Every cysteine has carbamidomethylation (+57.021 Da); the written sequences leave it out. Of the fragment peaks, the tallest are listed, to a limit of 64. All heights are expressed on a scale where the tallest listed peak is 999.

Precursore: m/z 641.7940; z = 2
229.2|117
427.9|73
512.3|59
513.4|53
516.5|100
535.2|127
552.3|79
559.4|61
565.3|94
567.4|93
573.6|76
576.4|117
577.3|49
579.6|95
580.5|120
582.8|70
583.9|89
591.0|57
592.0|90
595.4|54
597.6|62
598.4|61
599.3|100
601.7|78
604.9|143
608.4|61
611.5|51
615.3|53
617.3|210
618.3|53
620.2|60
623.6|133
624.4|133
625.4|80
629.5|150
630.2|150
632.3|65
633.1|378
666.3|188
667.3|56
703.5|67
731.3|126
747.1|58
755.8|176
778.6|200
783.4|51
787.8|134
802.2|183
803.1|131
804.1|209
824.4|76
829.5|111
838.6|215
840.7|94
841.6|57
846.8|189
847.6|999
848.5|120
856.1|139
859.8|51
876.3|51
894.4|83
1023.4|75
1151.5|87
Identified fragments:
* 552.3 = y4
* 666.3 = y5
* 824.4 = y7
* 229.2 = b2
* 617.3 = b6
* 731.3 = b7
* 894.4 = b8
* 1023.4 = b9
* 1151.5 = b10
* 535.2 = y4-NH3
* 599.3 = b6-H2O
* 876.3 = b8-H2O
* 633.1 = p-H2O^2
* 618.3 = b6 13C
* 667.3 = y5 13C
Rank 1: IDTEGTNYEQL (prob. 99%)
Mods: none | Formula: C54H83N13O23 | Calculated monoisotopic mass: 1281.5725 Da | Precursor mass error: +0.8 ppm | Cleavages seen: 7 of 10 | From protein: Pro-epidermal growth factor (EGF, P01133) | Protein's organism: Homo sapiens | Measured neutral mass: 1281.573 Da | Peptide ends: one end was not made by the enzyme | Residues the ladder does not order: I1-D2, T3-E4, G5-T6

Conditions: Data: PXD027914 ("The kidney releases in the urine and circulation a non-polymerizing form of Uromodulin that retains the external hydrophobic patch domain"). The sample derives from Homo sapiens. The peptides result from digestion with chymotrypsin. Dissociation method: CID. Fragment m/z values are accurate only to about 0.5.